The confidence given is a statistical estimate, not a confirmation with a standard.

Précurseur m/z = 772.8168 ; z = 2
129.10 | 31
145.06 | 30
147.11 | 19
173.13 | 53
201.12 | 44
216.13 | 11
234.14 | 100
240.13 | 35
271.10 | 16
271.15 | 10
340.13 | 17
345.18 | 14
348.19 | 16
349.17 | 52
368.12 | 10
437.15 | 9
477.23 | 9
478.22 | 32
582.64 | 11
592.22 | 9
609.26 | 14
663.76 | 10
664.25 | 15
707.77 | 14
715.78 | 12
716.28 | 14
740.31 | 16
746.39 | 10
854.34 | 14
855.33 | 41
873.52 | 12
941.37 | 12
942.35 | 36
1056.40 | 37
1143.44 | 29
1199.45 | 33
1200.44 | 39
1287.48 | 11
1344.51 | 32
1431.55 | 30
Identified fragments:
ion	m/z
y1 +K	147.11
y2 +S	234.14
y3 +N[+0.9840]	349.17
y4 +E	478.22
y5 +M	609.26
y6 +M	740.31
y7 +D	855.33
y8 +S	942.35
y9 +N	1056.40
y10 +S	1143.44
y11 +G	1200.44
y12 +S	1287.48
y13 +G	1344.51
y14 +S	1431.55
y14++	716.28
b2 +IS	201.12
b4 +GS	345.18
y1-H2O	129.10
y2-H2O	216.13
y5-NH3	592.22
y13-H2O++	663.76
y13-NH3++	664.25
b3-H2O	240.13
a2	173.13
int SG	145.06
Assignment: ISGSGSNSDMMEN[+0.9840]SK
Confidence: 99%
Modifications: deamidation on N13; Calculated monoisotopic mass: 1543.6130 Da; Error: +3.9 ppm; Cleavages seen: 14 of 14; Source protein: Transcriptional regulator ATRX (ATRX, P46100); Protein positions: 47-61; Species: Homo sapiens; Observed mass: 1543.619 Da; Order taken from the database: none

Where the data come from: The biological material was derived from Homo sapiens. The sample: method: Q Exactive, LC-MS/MS. The digesting enzyme was trypsin. Which fragmentation method? HCD.